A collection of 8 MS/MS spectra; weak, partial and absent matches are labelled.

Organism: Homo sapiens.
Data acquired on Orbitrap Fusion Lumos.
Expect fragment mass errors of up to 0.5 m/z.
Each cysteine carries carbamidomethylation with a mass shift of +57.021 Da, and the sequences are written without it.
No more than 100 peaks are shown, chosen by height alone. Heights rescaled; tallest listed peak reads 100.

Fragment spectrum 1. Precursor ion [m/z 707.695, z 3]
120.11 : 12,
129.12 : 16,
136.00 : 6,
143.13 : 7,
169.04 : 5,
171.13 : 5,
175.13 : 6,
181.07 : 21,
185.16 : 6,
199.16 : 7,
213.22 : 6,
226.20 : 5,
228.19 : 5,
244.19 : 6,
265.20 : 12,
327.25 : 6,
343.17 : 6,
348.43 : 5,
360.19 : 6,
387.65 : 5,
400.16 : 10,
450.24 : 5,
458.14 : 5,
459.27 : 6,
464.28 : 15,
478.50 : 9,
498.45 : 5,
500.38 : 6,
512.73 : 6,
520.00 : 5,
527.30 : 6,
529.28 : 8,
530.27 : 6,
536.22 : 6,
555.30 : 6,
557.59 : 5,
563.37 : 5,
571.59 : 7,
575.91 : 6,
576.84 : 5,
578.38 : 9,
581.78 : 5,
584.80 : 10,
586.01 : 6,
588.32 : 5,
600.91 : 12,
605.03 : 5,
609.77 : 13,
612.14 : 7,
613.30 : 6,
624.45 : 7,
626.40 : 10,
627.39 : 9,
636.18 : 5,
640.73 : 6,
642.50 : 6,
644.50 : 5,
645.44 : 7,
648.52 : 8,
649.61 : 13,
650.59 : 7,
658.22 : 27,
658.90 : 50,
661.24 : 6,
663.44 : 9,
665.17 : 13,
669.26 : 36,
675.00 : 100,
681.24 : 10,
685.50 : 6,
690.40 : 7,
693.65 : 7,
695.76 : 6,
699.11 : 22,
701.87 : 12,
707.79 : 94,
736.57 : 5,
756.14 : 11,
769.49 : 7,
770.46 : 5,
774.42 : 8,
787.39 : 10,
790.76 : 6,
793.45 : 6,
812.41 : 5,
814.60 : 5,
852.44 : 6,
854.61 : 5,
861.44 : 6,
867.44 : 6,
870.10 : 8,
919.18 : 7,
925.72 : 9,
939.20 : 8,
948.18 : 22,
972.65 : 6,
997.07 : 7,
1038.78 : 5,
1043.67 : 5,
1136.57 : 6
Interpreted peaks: 675.00 is parent-98^3+, 948.18 is y18-98^2+, 665.17 is y18^3+, 265.20 is y4^2+, 701.87 is parent-18^3+, 756.14 is y14-98^2+, 626.40 is b6, 400.16 is b4, 578.38 is y11-98^2+, 529.28 is y4, 997.07 is y18^2+, 685.50 is y6-98, 175.13 is y1
First choice: KGVDLLLEGVQGESS(+79.97)PTRR, probability 90%; alternatively KGVDLLLEGVQGES(+79.97)SPTRR, probability 10%

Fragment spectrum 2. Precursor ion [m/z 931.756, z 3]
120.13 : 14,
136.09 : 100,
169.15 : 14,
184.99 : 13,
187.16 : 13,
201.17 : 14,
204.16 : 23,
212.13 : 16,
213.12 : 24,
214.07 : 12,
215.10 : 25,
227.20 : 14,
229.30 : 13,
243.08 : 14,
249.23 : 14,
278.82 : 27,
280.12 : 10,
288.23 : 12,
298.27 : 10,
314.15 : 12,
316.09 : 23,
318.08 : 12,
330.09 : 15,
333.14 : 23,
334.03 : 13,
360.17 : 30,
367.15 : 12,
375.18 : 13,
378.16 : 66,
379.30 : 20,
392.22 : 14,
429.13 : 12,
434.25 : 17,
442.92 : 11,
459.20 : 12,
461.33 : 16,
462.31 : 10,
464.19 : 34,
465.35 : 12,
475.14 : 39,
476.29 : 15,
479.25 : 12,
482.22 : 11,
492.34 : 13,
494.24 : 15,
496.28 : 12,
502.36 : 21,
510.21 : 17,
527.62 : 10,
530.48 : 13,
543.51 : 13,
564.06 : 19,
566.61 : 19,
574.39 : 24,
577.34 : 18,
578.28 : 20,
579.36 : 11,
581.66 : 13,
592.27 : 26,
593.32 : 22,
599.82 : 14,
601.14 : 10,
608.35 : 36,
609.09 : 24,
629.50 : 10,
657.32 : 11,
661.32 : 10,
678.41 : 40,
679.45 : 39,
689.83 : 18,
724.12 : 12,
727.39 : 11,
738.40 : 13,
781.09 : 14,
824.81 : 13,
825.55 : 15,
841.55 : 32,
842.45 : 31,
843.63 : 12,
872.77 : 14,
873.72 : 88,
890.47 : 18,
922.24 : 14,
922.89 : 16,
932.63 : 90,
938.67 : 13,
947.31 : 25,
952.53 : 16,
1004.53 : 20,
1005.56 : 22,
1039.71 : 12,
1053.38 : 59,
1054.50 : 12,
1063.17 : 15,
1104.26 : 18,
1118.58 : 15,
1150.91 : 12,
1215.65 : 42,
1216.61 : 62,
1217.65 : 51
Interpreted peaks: 136.09 is imm(Y), 873.72 is y14^2+, 378.16 is b3, 1053.38 is y17^2+, 1215.65 is y10, 678.41 is y6, 608.35 is y10^2+, 464.19 is y4, 841.55 is y7, 360.17 is b3-18, 592.27 is b5, 215.10 is b2, 333.14 is y3, 379.30 is b3 iso1, 1004.53 is y8, 577.34 is y5, 689.83 is y11^2+, 1118.58 is y9, 120.13 is imm(F), 465.35 is y4 iso1, 661.32 is y6-17 or a6
First choice: VDYLTPDFPSLS(+79.97)YPNYYTLMTGR, probability 70%; alternatively VDYLTPDFPS(+79.97)LSYPNYYTLMTGR, probability 20%; alternatively VDYLT(+79.97)PDFPSLSYPNYYTLMTGR, probability 5%

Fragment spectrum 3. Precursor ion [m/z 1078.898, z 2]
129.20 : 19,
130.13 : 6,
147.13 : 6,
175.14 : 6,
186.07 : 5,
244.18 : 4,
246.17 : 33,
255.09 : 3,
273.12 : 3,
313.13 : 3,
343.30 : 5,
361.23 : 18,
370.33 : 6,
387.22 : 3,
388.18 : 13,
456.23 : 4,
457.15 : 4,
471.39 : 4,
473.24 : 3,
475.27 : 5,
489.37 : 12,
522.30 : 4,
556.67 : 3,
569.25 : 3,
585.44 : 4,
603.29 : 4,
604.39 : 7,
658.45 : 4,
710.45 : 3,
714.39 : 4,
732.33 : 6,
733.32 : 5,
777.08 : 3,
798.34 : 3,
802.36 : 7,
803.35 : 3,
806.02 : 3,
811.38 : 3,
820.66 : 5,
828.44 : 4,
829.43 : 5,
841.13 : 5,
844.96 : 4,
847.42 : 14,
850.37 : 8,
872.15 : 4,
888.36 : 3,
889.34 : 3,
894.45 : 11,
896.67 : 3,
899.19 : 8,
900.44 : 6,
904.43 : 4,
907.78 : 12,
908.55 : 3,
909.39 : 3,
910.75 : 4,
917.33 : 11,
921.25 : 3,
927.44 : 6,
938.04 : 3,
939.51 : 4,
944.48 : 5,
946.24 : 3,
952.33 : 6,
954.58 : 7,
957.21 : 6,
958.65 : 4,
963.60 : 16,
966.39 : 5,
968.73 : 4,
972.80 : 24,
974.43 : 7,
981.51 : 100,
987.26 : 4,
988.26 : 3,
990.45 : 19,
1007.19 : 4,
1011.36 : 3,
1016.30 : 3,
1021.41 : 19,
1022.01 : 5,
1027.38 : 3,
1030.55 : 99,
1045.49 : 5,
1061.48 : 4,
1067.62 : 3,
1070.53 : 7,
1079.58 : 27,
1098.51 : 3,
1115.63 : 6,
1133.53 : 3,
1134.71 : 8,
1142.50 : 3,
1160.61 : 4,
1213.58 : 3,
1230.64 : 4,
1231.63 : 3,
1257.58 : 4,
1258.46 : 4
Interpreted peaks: 246.17 is y2, 129.20 is y1-18, 361.23 is y3, 489.37 is y4, 907.78 is b16-98^2+, 917.33 is y8-98, 899.19 is b15^2+, 604.39 is y5, 370.33 is b4-17, 147.13 is y1, 343.30 is y3-18, 1257.58 is b11, 828.44 is b8-98, 471.39 is y4-18, 1258.46 is b11 iso1, 456.23 is b5-98, 1213.58 is y10-18, 909.39 is b8-17, 273.12 is b3, 387.22 is b4, 1142.50 is b10, 811.38 is b7, 255.09 is b3-18, 1133.53 is y10-98
First choice: SGKNS(+79.97)QEDSEDS(+79.97)EDKDVK, probability 70%; alternatively SGKNSQEDS(+79.97)EDS(+79.97)EDKDVK, probability 20%; alternatively SGKNS(+79.97)QEDS(+79.97)EDSEDKDVK, probability 10%

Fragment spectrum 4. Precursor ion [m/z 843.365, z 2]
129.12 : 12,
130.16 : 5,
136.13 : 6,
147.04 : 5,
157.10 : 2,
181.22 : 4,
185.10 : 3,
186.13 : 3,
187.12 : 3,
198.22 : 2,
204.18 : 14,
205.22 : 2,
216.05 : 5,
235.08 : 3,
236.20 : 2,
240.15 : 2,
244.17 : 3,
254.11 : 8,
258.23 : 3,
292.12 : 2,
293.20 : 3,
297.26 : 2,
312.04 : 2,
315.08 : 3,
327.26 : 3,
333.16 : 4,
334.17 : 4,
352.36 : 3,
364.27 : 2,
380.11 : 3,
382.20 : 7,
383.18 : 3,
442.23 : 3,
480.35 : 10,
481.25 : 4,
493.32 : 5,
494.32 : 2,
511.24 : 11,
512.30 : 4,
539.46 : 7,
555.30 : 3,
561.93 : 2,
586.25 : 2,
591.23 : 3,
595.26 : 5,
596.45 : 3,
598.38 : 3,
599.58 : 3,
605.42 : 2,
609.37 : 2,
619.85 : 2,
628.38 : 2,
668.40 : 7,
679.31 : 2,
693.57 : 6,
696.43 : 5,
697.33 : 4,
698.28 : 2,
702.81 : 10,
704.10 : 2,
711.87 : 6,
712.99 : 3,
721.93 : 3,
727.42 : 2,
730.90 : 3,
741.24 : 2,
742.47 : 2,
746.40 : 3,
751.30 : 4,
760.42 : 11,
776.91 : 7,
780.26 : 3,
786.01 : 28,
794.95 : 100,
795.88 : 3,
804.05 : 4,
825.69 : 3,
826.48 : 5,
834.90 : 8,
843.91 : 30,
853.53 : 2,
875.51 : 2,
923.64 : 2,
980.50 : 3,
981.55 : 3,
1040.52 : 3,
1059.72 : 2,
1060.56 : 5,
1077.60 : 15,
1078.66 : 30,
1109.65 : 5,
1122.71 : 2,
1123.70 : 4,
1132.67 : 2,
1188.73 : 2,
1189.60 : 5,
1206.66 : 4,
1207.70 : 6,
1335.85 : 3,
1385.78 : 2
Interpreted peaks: 1077.60 is y9, 204.18 is y2, 129.12 is y1-18, 511.24 is b5-98, 702.81 is y12-98^2+, 480.35 is y4 or b4, 254.11 is b3-98, 382.20 is b4-98, 696.43 is y6, 1060.56 is y9-17, 512.30 is b5-98 iso1, 980.50 is y8, 185.10 is b2, 591.23 is b5-18, 383.18 is b4-98 iso1, 609.37 is b5, 157.10 is a2
First choice: SPS(+79.97)KEPHFTDFEGK, probability 95%

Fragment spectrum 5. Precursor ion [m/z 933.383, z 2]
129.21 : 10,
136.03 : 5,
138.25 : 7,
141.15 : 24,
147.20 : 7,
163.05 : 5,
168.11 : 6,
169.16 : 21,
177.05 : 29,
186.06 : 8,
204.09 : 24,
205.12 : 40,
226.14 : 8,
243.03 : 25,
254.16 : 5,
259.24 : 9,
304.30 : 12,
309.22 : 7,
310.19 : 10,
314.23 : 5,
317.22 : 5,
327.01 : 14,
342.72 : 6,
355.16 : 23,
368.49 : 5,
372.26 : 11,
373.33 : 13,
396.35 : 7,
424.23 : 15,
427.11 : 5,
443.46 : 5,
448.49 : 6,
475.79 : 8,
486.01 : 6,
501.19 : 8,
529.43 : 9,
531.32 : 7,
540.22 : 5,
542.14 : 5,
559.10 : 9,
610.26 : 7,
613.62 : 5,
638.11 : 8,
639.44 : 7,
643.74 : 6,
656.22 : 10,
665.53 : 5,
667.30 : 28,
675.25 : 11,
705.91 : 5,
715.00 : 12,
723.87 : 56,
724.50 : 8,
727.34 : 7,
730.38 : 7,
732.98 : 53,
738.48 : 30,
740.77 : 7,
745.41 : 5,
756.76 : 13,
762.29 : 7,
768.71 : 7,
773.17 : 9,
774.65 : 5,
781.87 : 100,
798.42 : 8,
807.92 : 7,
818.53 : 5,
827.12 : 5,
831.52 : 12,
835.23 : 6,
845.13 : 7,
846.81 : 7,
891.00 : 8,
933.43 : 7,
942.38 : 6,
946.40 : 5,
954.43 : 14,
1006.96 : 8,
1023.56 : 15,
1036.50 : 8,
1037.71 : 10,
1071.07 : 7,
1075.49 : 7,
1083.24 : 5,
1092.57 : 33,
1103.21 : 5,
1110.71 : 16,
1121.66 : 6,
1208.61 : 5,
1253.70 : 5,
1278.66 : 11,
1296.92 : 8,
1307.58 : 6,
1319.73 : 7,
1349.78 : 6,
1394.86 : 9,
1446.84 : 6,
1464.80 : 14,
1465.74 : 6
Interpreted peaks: 781.87 is y15^2+, 732.98 is y15-98^2+, 205.12 is b2, 738.48 is y7, 177.05 is a2, 667.30 is y6, 1023.56 is y10-98, 424.23 is y3, 954.43 is y9, 373.33 is a4, 831.52 is y16^2+, 304.30 is b3, 129.21 is y1-18, 310.19 is y2, 529.43 is b6, 610.26 is y5, 727.34 is b8-18, 147.20 is y1, 745.41 is b8, 136.03 is imm(Y), 1208.61 is y11
First choice: GFVPAGESS(+79.97)SEAGGENYK, probability 90%; alternatively GFVPAGESSS(+79.97)EAGGENYK, probability 5%

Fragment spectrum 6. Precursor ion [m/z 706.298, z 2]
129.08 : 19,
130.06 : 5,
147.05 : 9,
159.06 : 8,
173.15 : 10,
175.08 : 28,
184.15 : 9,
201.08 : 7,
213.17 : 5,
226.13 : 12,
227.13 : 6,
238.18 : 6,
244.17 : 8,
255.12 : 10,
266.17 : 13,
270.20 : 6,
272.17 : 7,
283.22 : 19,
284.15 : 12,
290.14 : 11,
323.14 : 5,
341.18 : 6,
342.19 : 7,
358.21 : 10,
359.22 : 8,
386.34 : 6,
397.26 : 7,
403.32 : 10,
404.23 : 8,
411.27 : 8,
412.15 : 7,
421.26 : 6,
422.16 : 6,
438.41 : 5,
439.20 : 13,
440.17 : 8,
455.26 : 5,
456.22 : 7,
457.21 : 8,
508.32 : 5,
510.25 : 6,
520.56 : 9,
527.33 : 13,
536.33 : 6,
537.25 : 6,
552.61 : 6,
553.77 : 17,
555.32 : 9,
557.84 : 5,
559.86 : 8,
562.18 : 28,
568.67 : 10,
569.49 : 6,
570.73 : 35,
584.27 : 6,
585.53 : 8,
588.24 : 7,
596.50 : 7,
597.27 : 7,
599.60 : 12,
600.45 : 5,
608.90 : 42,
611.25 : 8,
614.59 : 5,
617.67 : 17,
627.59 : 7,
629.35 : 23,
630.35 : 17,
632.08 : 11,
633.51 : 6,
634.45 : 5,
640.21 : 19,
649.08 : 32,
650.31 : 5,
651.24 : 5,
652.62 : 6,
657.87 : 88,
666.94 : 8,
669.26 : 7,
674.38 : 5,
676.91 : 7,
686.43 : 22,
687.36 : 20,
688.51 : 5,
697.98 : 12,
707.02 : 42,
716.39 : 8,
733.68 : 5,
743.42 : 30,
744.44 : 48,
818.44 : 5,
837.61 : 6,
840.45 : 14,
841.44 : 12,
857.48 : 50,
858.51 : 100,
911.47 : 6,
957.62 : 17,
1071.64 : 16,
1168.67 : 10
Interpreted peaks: 857.48 is y8, 743.42 is y7, 175.08 is y1, 629.35 is y5, 686.43 is y6, 840.45 is y8-17, 439.20 is b4-17, 290.14 is y2, 403.32 is y3, 358.21 is b4-98, 255.12 is b2, 555.32 is b5, 457.21 is b5-98, 244.17 is b3-98, 272.17 is y2-18, 669.26 is b6, 456.22 is b4, 342.19 is b3, 537.25 is b5-18, 386.34 is y3-17, 911.47 is b10-98
First choice: SS(+79.97)SNVNGGPELDR, probability 50%; alternatively SSS(+79.97)NVNGGPELDR, probability 25%; alternatively S(+79.97)SSNVNGGPELDR, probability 20%

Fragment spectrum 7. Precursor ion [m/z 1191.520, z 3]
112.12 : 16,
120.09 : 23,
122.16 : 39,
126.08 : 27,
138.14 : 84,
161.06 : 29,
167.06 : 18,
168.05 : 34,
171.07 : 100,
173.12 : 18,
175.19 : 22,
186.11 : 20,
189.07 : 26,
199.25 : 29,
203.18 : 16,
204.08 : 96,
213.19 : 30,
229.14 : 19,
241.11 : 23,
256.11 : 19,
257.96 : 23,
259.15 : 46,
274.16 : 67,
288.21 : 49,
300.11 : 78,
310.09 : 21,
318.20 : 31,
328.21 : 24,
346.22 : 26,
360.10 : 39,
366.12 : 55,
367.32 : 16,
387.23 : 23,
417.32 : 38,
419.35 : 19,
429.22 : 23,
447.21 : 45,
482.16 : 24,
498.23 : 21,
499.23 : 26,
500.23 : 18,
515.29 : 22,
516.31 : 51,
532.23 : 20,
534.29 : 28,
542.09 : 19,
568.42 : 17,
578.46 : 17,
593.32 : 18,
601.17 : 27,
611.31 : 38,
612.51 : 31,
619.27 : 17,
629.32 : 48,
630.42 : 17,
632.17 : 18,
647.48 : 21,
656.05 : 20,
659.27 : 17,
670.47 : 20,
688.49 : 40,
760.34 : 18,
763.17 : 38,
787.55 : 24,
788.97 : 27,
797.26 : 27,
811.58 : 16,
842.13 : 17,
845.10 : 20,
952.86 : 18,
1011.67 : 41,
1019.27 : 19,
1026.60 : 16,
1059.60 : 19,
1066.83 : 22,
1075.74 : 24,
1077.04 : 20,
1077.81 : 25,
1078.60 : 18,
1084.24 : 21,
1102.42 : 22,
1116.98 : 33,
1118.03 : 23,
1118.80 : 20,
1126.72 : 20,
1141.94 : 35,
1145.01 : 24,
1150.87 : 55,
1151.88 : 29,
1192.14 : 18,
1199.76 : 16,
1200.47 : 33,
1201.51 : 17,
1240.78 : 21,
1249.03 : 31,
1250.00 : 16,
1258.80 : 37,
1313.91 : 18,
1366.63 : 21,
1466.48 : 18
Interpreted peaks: 171.07 is b2-18, 300.11 is b3-18, 516.31 is b5-18, 288.21 is y2, 447.21 is b4, 688.49 is y6-98, 417.32 is y3, 1249.03 is y20^2+ or y21-98^2+, 318.20 is b3, 161.06 is a2, 534.29 is b5, 189.07 is b2, 1075.74 is y18-98^2+, 787.55 is y7-98, 429.22 is b4-18, 120.09 is imm(F), 515.29 is y4-17 or y9-98^2+, 175.19 is y1, 647.48 is b6, 532.23 is y4, 619.27 is y5, 1199.76 is y20-98^2+
First choice: STEESLSEDVFTESELS(+79.97)PIREELVS(+79.97)SDELR, probability 60%; alternatively STEESLSEDVFTESELS(+79.97)PIREELVSS(+79.97)DELR, probability 15%; alternatively STEESLSEDVFTES(+79.97)ELSPIREELVS(+79.97)SDELR, probability 10%; alternatively none of these, probability 15%

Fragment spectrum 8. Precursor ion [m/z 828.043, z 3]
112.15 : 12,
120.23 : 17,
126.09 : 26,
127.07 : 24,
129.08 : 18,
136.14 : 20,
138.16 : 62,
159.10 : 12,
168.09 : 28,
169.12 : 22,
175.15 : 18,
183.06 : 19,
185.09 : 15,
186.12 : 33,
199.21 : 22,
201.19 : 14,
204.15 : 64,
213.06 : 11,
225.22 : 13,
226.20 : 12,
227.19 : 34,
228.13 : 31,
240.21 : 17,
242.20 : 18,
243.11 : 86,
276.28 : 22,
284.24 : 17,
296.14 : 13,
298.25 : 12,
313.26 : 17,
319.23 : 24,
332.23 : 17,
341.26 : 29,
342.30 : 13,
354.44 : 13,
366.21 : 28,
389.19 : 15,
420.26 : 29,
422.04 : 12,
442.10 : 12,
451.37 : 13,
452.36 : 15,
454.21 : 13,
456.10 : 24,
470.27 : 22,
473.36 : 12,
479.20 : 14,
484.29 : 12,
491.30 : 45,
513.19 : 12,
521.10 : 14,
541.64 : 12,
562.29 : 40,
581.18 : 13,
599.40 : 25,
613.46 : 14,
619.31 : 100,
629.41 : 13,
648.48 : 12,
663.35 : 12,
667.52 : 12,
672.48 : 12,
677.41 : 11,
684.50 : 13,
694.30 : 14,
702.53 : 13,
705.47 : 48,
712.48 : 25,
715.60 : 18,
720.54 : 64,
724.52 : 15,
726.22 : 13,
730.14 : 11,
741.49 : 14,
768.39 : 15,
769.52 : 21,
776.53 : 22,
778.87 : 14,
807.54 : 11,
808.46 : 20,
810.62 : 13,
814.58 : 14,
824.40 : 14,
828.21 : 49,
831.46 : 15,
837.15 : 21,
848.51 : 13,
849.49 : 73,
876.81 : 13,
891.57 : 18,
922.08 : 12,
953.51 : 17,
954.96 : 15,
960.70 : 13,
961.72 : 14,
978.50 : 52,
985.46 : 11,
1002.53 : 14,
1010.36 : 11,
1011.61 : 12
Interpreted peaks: 619.31 is y7, 849.49 is y9, 720.54 is y8, 978.50 is y10, 491.30 is y5, 562.29 is y6, 341.26 is b4, 420.26 is y4, 599.40 is b6, 712.48 is b7, 319.23 is y3, 470.27 is b5, 769.52 is b8, 175.15 is y1, 129.08 is b2, 831.46 is y9-18, 768.39 is b15-98^2+, 848.51 is b9-18 or y16-18^2+, 159.10 is imm(W)
First choice: AGVLEELGPWGDS(+79.97)LEETGAATGSR, probability 99%